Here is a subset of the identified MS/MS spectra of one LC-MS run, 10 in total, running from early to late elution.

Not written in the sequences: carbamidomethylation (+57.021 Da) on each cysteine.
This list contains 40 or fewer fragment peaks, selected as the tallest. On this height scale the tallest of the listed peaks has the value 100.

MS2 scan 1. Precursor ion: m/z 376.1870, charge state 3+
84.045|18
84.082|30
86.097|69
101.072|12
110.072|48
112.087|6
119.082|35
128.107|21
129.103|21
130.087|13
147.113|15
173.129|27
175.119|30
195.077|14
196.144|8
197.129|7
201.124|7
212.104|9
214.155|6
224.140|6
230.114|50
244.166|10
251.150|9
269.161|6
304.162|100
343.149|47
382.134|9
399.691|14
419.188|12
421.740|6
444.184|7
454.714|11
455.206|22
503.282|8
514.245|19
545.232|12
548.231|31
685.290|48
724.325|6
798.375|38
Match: VTQLHEDER
P(correct): 99%
Elemental formula: C46H75N15O18; Error: -2.0 ppm
Peaks accounted for:
y1	175.119
y2	304.162
y3	419.188
y4	548.231
y5	685.290
y5^2+	343.149
y6	798.375
y6^2+	399.691
y8^2+	514.245
b2	201.124
y7-H2O^2+	454.714
y7-NH3^2+	455.206
a2	173.129
internal TQ-H2O	212.104
internal TQ	230.114
internal LH	251.150
internal HED	382.134
imm E-H2O	84.045
imm L/I	86.097
imm Q	101.072
imm H	110.072
imm R-NH3	112.087

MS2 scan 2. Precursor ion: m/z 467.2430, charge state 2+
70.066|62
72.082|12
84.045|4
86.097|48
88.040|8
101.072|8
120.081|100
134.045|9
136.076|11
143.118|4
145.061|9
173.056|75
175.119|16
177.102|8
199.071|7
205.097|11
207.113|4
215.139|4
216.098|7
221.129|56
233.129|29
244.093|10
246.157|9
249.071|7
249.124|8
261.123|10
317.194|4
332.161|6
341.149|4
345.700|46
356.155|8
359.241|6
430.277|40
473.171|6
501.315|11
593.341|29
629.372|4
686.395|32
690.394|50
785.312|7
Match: DGAPYALAR
P(correct): 99%
Elemental formula: C41H64N12O13; Error: -0.1 ppm
Peaks accounted for:
y1	175.119
y2	246.157
y3	359.241
y4	430.277
y5	593.341
y6	690.394
y6^2+	345.700
b2	173.056
b3	244.093
b4	341.149
a1	88.040
a2	145.061
a3	216.098
internal PY-CO	233.129
internal PY	261.123
internal APY	332.161
imm P	70.066
imm L/I	86.097
imm Y	136.076
Looks chimeric with: TFGQALAAR (2+), giving b2 249.124, y3 317.194, y5 501.315, y6 629.372, y7 686.395

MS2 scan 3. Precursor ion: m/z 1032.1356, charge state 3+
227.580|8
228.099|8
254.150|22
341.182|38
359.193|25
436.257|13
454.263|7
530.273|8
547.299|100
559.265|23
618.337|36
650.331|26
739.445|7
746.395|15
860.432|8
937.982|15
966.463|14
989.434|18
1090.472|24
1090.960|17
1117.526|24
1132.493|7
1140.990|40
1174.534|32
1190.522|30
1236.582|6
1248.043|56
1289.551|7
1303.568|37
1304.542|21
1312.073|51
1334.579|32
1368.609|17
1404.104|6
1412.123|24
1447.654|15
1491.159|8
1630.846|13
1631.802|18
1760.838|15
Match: LSASLQDVTSDRESAAECGPCNQAPQFR
P(correct): 99%
Elemental formula: C125H200N40O48S2; Error: -1.0 ppm
Peaks accounted for:
y4	547.299
y5	618.337
y6	746.395
y7	860.432
y9^2+	559.265
y10	1174.534
y11	1334.579
y19^2+	1090.472
y20^2+	1140.990
y21^2+	1190.522
y22^2+	1248.043
y23^2+	1312.073
y24^2+	1368.609
y25^2+	1412.123
y26^2+	1447.654
y27^2+	1491.159
b4	359.193
b11	1117.526
b16	1631.802
b17	1760.838
b19^2+	989.434
y4-NH3	530.273
y20-NH3^2+	1132.493
y23-NH3^2+	1303.568
b3-H2O	254.150
b4-H2O	341.182
b5-H2O	454.263

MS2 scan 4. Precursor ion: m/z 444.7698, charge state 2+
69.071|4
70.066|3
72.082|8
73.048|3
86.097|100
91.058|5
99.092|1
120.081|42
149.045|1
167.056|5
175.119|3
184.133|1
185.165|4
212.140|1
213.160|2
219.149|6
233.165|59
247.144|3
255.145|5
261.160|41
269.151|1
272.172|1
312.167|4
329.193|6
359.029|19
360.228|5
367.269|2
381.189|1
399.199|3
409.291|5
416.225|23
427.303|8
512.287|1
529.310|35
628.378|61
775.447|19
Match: IFVLSGPR
P(correct): 99%
Elemental formula: C42H69N11O10; Error: +2.4 ppm
Peaks accounted for:
y1	175.119
y2	272.172
y3	329.193
y4	416.225
y5	529.310
y6	628.378
y7	775.447
b2	261.160
b3	360.228
y2-NH3	255.145
y3-NH3	312.167
y4-NH3	399.199
y5-NH3	512.287
a2	233.165
internal VL-CO	185.165
internal VL	213.160
internal FV-CO	219.149
internal FV	247.144
imm P	70.066
imm V	72.082
imm L/I	86.097
imm F	120.081

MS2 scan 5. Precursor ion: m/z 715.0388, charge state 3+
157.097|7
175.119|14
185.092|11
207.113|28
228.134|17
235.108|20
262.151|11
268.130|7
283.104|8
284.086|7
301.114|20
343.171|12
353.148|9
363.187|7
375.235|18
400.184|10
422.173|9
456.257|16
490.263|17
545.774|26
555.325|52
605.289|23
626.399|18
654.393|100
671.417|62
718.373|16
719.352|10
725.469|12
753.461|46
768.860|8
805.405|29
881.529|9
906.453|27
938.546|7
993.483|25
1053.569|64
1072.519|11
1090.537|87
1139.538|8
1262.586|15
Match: RADLVVVQGDPSTSIDDLSR
P(correct): 99%
Elemental formula: C89H151N27O34; Error: +1.3 ppm
Peaks accounted for:
y1	175.119
y2	262.151
y3	375.235
y4	490.263
y5	605.289
y6	718.373
y7	805.405
y8	906.453
y9	993.483
y10	1090.537
y10^2+	545.774
y12	1262.586
b3	343.171
b4	456.257
b5	555.325
b6	654.393
b7	753.461
b9	938.546
b10	1053.569
y10-H2O	1072.519
a6	626.399
a7	725.469
internal PS-CO	157.097
internal PS	185.092
internal VQ	228.134
internal QGD	301.114
internal VQGD	400.184

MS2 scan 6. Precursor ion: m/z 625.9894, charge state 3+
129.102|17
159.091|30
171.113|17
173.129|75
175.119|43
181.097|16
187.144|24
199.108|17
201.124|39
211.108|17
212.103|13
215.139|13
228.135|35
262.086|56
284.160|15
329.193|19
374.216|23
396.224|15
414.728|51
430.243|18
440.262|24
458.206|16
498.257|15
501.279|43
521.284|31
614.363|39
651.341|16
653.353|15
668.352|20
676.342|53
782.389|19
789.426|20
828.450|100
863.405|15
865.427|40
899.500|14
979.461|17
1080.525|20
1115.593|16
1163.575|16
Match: TCITVWSSLPGPHPAPR
P(correct): 90%
Elemental formula: C84H130N24O23S; Error: +0.1 ppm
Peaks accounted for:
y1	175.119
y4	440.262
y8	828.450
y8^2+	414.728
y11	1115.593
y12^2+	651.341
b2	262.086
b4-H2O	458.206
imm W	159.091

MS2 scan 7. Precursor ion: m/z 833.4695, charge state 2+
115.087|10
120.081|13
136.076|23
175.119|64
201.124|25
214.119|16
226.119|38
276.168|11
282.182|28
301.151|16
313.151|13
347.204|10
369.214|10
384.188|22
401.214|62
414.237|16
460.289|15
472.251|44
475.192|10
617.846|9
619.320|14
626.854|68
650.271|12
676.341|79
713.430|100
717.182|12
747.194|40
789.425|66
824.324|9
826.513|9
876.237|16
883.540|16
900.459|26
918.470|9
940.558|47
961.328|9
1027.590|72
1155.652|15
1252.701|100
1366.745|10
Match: LSVNPQSGGLPGVLATR
P(correct): 90%
Elemental formula: C72H124N22O23; Error: +2.1 ppm
Peaks accounted for:
y1	175.119
y2	276.168
y3	347.204
y4	460.289
y7	713.430
y8	826.513
y9	883.540
y10	940.558
y11	1027.590
y12	1155.652
y13	1252.701
y13^2+	626.854
y14	1366.745
b2	201.124
b4	414.237
y13-H2O^2+	617.846
b3-H2O	282.182
internal VN	214.119
internal PQ	226.119
internal SVN	301.151
internal PQS	313.151

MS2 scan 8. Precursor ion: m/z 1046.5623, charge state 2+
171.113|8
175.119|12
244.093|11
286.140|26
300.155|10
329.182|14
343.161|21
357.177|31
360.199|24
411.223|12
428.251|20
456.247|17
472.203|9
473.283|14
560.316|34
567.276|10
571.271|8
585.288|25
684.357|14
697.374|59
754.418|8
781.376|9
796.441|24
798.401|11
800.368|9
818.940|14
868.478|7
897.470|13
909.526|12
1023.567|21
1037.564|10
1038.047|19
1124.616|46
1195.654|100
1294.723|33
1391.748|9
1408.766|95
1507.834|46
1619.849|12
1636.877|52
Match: LGDAVEVNVATNLVHSLGQR
P(correct): 99%
Elemental formula: C89H150N28O30; Error: +1.3 ppm
Peaks accounted for:
y1	175.119
y3	360.199
y4	473.283
y5	560.316
y6	697.374
y7	796.441
y8	909.526
y9	1023.567
y10	1124.616
y11	1195.654
y12	1294.723
y13	1408.766
y14	1507.834
y14^2+	754.418
y15	1636.877
y15^2+	818.940
y16^2+	868.478
b2	171.113
b3	286.140
b4	357.177
b5	456.247
b6	585.288
b7	684.357
b8	798.401
b9	897.470
b16	1619.849
y13-NH3	1391.748
b6-H2O	567.276
b8-NH3	781.376
a4	329.182
a5	428.251
precursor-H2O^2+	1037.564
precursor-NH3^2+	1038.047
internal GDA	244.093
internal AVE	300.155
internal EVN	343.161

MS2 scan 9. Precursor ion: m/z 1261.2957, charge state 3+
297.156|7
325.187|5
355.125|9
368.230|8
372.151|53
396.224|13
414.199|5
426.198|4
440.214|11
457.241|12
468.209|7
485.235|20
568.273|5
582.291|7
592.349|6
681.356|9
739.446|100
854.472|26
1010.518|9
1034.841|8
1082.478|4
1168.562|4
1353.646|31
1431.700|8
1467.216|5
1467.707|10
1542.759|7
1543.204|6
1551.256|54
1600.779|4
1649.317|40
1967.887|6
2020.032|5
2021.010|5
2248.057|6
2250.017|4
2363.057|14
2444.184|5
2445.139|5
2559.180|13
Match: NAADLPVPAAGVPCISNDSFRFGANSAIDDPTPVVAR
P(correct): 90%
Elemental formula: C164H257N47O54S; Error: +3.3 ppm
Peaks accounted for:
y7	739.446
y8	854.472
y19	2020.032
y19^2+	1010.518
y22^2+	1168.562
y25^2+	1353.646
y27^2+	1431.700
y28^2+	1467.216
y30^2+	1551.256
y31^2+	1600.779
y32^2+	1649.317
b4	372.151
b5	485.235
b6	582.291
b7	681.356
y30-NH3^2+	1542.759
b4-NH3	355.125
b5-NH3	468.209
a5	457.241
internal PAAG	297.156
internal AGVP	325.187
internal PAAGV	396.224
y28^2+ iso1	1467.707

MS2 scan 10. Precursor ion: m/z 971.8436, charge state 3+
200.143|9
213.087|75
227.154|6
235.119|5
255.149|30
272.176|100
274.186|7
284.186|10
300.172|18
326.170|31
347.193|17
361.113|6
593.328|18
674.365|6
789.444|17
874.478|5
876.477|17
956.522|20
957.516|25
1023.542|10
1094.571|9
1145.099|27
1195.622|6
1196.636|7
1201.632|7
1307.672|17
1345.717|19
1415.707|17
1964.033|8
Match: WIPDLPGATPHLSLGYTAFSPVFVAEK
P(correct): 90%
Elemental formula: C140H205N31O37; Error: -0.8 ppm
Peaks accounted for:
y3	347.193
y5	593.328
y7	789.444
y8	876.477
y9	1023.542
y10	1094.571
y11	1195.622
y13	1415.707
y22^2+	1145.099
y23^2+	1201.632
y25^2+	1307.672
b2	300.172
a2	272.176
internal PD	213.087
internal PH	235.119
internal IPD	326.170
y11 iso1	1196.636

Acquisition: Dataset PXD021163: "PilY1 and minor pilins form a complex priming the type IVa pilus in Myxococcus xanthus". Sample organism: Myxococcus xanthus DK 1622. The sample: strain: DK1622 derivative. Enzymatic digestion was performed using trypsin. Which instrument? Q Exactive.